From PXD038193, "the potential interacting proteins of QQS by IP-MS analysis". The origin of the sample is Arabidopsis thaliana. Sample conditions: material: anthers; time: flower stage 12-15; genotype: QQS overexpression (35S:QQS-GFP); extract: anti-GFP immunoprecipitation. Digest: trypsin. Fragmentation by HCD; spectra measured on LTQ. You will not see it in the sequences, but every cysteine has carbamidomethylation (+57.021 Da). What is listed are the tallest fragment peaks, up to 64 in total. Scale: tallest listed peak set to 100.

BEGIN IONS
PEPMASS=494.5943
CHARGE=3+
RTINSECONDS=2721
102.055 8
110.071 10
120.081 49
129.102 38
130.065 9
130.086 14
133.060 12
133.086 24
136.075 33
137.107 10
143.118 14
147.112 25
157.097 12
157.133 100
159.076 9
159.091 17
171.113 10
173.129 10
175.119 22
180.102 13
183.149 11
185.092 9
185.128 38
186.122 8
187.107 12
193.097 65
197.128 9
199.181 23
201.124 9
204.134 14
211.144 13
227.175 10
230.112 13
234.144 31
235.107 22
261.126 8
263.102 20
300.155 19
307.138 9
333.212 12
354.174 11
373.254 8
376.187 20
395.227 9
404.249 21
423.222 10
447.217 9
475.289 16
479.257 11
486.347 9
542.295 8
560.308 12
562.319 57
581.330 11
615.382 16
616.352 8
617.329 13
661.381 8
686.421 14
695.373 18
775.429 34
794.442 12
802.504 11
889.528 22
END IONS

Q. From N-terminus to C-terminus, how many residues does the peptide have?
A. It contains 15 residues.

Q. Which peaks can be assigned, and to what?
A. 120.081 -> Imm-F, 129.102 -> y1-H2O, 130.086 -> y1-NH3, 147.112 -> y1, 157.133 -> a2, 185.128 -> b2, 230.112 -> internal SAA, 234.144 -> y2, 300.155 -> b3, 333.212 -> y3, 376.187 -> internal LDF, 404.249 -> y4, 447.217 -> b4, 475.289 -> y5, 542.295 -> b5-H2O, 560.308 -> b5, 562.319 -> y6, 661.381 -> y7, 775.429 -> y9

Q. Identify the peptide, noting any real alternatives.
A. ALDFLM[Oxidation]GGVSAAVSK - very strong

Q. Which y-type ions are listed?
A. y1, y2, y3, y4, y5, y6, y7 and y9.

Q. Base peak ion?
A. The signal at m/z 157.133 corresponds to a2, namely the first 2 residues (AL), charge 1+, minus CO.